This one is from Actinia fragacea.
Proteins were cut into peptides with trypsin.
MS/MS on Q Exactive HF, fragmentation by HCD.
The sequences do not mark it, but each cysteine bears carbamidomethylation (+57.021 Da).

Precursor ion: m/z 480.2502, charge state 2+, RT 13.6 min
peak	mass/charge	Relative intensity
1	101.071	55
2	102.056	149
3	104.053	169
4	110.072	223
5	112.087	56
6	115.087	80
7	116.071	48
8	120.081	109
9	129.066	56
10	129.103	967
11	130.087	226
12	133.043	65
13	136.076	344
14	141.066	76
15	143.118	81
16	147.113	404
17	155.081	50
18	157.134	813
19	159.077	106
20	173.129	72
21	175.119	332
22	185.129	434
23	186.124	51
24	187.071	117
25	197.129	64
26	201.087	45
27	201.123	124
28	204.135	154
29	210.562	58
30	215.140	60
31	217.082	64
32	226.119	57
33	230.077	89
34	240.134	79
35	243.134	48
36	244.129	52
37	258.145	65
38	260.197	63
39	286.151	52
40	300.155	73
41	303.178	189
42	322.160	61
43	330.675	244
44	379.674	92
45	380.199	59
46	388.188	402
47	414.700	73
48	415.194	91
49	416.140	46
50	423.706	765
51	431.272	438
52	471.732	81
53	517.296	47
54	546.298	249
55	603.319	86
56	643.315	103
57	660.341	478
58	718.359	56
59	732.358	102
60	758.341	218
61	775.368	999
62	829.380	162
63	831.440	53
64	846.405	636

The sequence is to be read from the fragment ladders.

Precursor neutral mass is 958.486 Da (m/z 480.2502, charge state 2+).

From a start of water plus a proton (19.018), the y ions read from the C-terminal end:
y1 175.119: +156.101 = R
y2 303.178: +128.059 = Q
y3 431.272: +128.094 = K
y4 546.298: +115.026 = D
y5 660.341: +114.043 = N
y6 775.368: +115.027 = D
y7 846.405: +71.037 = A
MH+ minus the last y ion: 113.09 = L/I

The b series goes from the N-terminus, and its starting value is a proton (1.007):
b2 185.129: +184.122 = possibly A + L/I
b3 300.155: +115.026 = D

The peptide comes out as LADNDKQR, calculated mass 958.483 Da. The masses do not tell L from I, so that choice is not read from the ladders.

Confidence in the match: 99%
Marked peaks: 175.119 -> y1 +R | 303.178 -> y2 +Q | 431.272 -> y3 +K | 546.298 -> y4 +D | 660.341 -> y5 +N | 330.675 -> y5(2+) | 775.368 -> y6 +D | 388.188 -> y6(2+) | 846.405 -> y7 +A | 423.706 -> y7(2+) | 185.129 -> b2 +LA | 300.155 -> b3 +D | 286.151 -> y2-17 | 643.315 -> y5-17 | 322.160 -> y5-17(2+) | 758.341 -> y6-17 | 379.674 -> y6-17(2+) | 829.380 -> y7-17 | 414.700 -> y7-18(2+) | 415.194 -> y7-17(2+) | 157.134 -> a2 | 471.732 -> parent-17(2+) | 159.077 -> internal-AD-28 | 187.071 -> internal-AD | 230.077 -> internal-DN | 244.129 -> internal-DK | 416.140 -> internal-ADND | 101.071 -> immonium Q | 112.087 -> immonium R-17